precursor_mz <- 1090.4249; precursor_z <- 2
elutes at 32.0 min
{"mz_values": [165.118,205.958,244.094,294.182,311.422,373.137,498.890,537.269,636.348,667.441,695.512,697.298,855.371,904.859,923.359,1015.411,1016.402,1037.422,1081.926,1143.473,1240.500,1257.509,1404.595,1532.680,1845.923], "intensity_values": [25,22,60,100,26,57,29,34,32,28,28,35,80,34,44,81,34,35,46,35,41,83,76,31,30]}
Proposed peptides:
  DQEC(cam)DKFNQC(cam)GTC(cam)NEFK (99%)
Modified residues: carbamidomethylation on C4, carbamidomethylation on C10 and carbamidomethylation on C13
Error: -2.4 ppm
Taxon: Homo sapiens
Stretches of unproven order: D1-Q2, C4-D5, G11-T12, N14-E15, F16-K17
Fragment ions:
| m/z | ion |
|---|---|
| 244.094 | b2 |
| 294.182 | y2 |
| 373.137 | b3 |
| 537.269 | y4 |
| 697.298 | y5 |
| 855.371 | y7 |
| 923.359 | b7 |
| 1015.411 | y8 |
| 1081.926 | parent-NH3 2+ |
| 1143.473 | y9 |
| 1257.509 | y10 |
| 1404.595 | y11 |
| 1532.680 | y12 |

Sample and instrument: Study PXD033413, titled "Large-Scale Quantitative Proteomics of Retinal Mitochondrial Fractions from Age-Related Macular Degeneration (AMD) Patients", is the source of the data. In terms of species, the sample is from Homo sapiens. Experimental condition: material: retinal pigment epithelium, organelle-enriched fraction; clinical group: no AMD (Minnesota Grading System stage 1). enzyme=trypsin. Acquisition was done on Orbitrap Fusion Lumos.